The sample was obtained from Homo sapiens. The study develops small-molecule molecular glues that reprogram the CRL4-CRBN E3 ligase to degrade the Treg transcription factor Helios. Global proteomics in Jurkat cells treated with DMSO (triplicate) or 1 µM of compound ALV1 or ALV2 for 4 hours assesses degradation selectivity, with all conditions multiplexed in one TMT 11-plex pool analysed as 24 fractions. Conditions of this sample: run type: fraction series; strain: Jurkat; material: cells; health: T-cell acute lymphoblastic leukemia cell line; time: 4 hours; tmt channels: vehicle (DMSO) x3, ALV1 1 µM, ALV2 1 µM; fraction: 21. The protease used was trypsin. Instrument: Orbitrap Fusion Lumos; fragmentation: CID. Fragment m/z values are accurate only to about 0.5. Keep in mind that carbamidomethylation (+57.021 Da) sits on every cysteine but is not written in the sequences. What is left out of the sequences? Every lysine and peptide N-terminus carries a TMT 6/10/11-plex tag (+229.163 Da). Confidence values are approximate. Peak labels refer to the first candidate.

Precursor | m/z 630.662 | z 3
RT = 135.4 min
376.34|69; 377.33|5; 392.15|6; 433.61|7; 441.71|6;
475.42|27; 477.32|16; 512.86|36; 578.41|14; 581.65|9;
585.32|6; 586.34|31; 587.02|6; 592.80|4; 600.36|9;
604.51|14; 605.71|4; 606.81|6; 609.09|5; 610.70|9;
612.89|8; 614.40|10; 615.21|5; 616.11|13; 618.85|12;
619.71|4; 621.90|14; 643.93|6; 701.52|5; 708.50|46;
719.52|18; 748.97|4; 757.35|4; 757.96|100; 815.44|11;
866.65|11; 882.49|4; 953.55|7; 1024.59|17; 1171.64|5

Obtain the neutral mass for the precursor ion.
1888.964 Da. Working: subtract the proton mass 1.00728 from the m/z, then multiply by 3.

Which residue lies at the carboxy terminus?
K, that is, lysine.

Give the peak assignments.
376.34 -> y1; 475.42 -> y2; 604.51 -> y3; 719.52 -> y4; 866.65 -> y5; 882.49 -> b5; 953.55 -> b6; 477.32 -> b6^2+; 1024.59 -> b7; 512.86 -> b7^2+; 1171.64 -> b8; 586.34 -> b8^2+; 643.93 -> b9^2+; 708.50 -> b10^2+; 757.96 -> b11^2+; 701.52 -> y4-18; 748.97 -> b11-18^2+; 377.33 -> y1 isotope; 605.71 -> y3 isotope

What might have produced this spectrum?
SYICEAAFDEVK [confident, 99%]

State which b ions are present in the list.
b5, b6, b7, b8, b9, b10 and b11.

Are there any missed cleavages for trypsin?
The peptide contains none.